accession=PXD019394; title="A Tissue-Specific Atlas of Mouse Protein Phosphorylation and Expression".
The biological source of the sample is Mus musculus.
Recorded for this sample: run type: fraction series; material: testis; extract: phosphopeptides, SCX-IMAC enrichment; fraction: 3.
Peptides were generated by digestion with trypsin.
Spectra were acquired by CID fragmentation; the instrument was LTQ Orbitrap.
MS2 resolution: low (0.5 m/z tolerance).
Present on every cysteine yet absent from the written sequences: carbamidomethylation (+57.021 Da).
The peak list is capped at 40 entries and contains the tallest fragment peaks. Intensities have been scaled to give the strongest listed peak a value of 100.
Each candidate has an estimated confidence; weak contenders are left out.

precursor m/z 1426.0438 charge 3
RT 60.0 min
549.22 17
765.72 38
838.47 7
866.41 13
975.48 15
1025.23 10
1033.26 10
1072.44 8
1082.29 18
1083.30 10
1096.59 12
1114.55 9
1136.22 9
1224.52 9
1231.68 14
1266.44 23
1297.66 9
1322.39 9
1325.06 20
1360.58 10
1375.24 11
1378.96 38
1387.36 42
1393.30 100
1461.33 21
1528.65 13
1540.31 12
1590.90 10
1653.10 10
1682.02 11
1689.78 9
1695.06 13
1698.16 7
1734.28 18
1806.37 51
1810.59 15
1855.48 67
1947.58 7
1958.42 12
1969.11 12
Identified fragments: 765.72 y7, 866.41 y8 +T, 1114.55 y19^2+, 1297.66 y23^2+, 1540.31 y27^2+, 1653.10 y29^2+ +PE, 1855.48 y33^2+, 1947.58 y35^2+ +PS, 975.48 b18^2+, 1025.23 b19^2+ +V, 1378.96 b25^2+, 1958.42 b35^2+, 549.22 b5-H2O, 1072.44 b20-H2O^2+, 1096.59 b21-H3PO4^2+, 1393.30 prec-H3PO4^3+
Best hit: SQS[+79.9663]PSPPPLPEDLEKAPVVLQPEQIVS[+79.9663]EEETPPPLLTK
P(correct): 0.50
Not ruled out: SQS[+79.9663]PSPPPLPEDLEKAPVVLQPEQIVSEEET[+79.9663]PPPLLTK [0.15]; S[+79.9663]QSPSPPPLPEDLEKAPVVLQPEQIVS[+79.9663]EEETPPPLLTK [0.10]; SQSPS[+79.9663]PPPLPEDLEKAPVVLQPEQIVS[+79.9663]EEETPPPLLTK [0.05]; another sequence or form [0.20]
The fragments leave the site open.
Protein match: Apoptotic chromatin condensation inducer in the nucleus (Acin1, Q9JIX8); Organism: Mus musculus; Observed mass: 4275.110 Da